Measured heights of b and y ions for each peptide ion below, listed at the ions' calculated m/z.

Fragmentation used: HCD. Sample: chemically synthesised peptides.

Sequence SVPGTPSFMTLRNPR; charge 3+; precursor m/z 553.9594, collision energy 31
175.119 4 y1
187.108 11 b2
272.172 1 y2
444.248 4 y7^2
561.298 6 y9^2
609.824 75 y10^2
660.348 16 y11^2
688.859 61 y12^2
737.385 100 y13^2

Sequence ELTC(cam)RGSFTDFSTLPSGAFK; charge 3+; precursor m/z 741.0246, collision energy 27
147.113 5 y1
243.134 7 b2
294.181 6 y2
303.666 9 y6^2
360.208 3 y7^2
422.240 4 y4
476.221 4 b8^2
509.272 4 y5
526.745 2 b9^2
584.259 13 b10^2
606.325 100 y6
657.793 11 b11^2
719.409 25 y7
820.456 27 y8
907.488 34 y9
951.435 7 b8
989.970 15 y18^2
1052.483 5 b9
1054.557 10 y10
1167.510 23 b10
1314.578 5 b11
1502.658 2 b13

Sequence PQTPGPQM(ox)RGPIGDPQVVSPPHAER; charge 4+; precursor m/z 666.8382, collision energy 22
175.119 1 y1
226.119 3 b2
327.166 3 b3
353.685 3 y6^2
397.201 2 y7^2
446.735 1 y8^2
496.270 1 y9^2
512.258 1 y4
560.299 1 y10^2
608.825 2 y11^2
609.310 2 y5
638.827 1 b12^2
653.667 2 y18^3
666.339 2 y12^2
667.338 100 b13^2
706.352 5 b7
706.363 5 y6
724.851 5 b14^2
747.711 1 y21^3
780.062 4 y22^3
793.395 5 y7
813.745 3 y23^3
837.407 5 b16^2
886.941 3 b17^2
892.464 2 y8
936.475 1 b18^2
979.991 1 b19^2
979.997 1 y18^2
991.532 1 y9

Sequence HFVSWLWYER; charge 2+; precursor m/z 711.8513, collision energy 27
175.119 8 y1
285.135 76 b2
304.162 1 y2
384.203 17 b3
467.225 5 y3
471.235 3 b4
653.304 13 y4
657.314 3 b5
766.388 13 y5
770.398 6 b6
952.468 13 y6
956.478 3 b7
1039.500 59 y7
1138.568 100 y8
1248.584 2 b9
1285.636 51 y9

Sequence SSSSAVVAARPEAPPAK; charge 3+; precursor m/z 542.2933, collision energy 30
147.113 15 y1
175.071 37 b2
315.203 6 y3
412.255 26 y4
420.173 4 b5
433.248 3 y8^2
468.767 10 y9^2
483.293 10 y5
504.285 35 y10^2
507.272 4 b11^2
519.241 3 b6
553.819 95 y11^2
603.354 89 y12^2
638.872 59 y13^2
682.388 64 y14^2
709.388 10 y7
725.904 100 y15^2
769.420 9 y16^2
865.489 6 y8
936.526 5 y9
1007.563 9 y10
1106.632 7 y11

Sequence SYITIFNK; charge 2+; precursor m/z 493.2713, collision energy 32
147.113 11 y1
251.103 83 b2
261.156 55 y2
261.158 55 y4^2
364.187 6 b3
368.224 2 y6^2
408.224 75 y3
465.234 4 b4
521.308 33 y4
578.318 2 b5
622.356 100 y5
735.440 89 y6
898.503 2 y7

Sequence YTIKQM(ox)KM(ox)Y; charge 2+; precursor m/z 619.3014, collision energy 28
182.081 17 y1
265.118 62 b2
329.117 42 y2
430.704 21 y6^2
455.247 31 b7^2
457.212 15 y3
487.246 52 y7^2
528.764 54 b8^2
537.770 83 y8^2
604.247 16 y4
634.356 15 b5
732.305 27 y5
781.391 14 b6
860.400 54 y6
909.486 100 b7
973.485 35 y7

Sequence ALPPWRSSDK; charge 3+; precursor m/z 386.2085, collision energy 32
147.113 46 y1
185.128 23 b2
262.140 1 y2
389.696 4 y6^2
438.222 100 y7^2
486.749 35 y8^2
565.313 1 b5
592.305 7 y5
778.384 22 y6
875.437 70 y7

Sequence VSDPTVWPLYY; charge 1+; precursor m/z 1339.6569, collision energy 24
345.145 2 y2
458.229 1 y3
500.235 2 b5
555.281 42 y4
599.304 15 b6
741.361 80 y5
785.383 100 b7
840.429 3 y6
882.436 4 b8
995.520 12 b9
1038.530 8 y8
1153.556 2 y9
1158.583 28 b10